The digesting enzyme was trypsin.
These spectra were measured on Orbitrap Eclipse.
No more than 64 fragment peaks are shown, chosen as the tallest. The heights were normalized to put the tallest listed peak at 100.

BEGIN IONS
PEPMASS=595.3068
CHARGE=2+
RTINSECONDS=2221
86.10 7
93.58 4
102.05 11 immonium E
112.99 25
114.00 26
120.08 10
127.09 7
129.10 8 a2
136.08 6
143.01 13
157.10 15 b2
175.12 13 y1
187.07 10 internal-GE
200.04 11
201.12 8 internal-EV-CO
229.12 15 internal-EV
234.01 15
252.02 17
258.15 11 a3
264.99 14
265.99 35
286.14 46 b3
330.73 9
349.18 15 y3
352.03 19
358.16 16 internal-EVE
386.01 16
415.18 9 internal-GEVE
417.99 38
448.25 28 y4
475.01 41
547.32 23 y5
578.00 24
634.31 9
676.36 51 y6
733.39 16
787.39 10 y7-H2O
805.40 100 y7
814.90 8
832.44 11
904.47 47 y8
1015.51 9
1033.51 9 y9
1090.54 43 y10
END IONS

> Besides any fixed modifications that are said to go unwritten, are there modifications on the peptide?
Modifications to report: none.

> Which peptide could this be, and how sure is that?
VGEVEEVVSSR
P(correct): 0.99

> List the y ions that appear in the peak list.
y1, y3, y4, y5, y6, y7, y8, y9 and y10.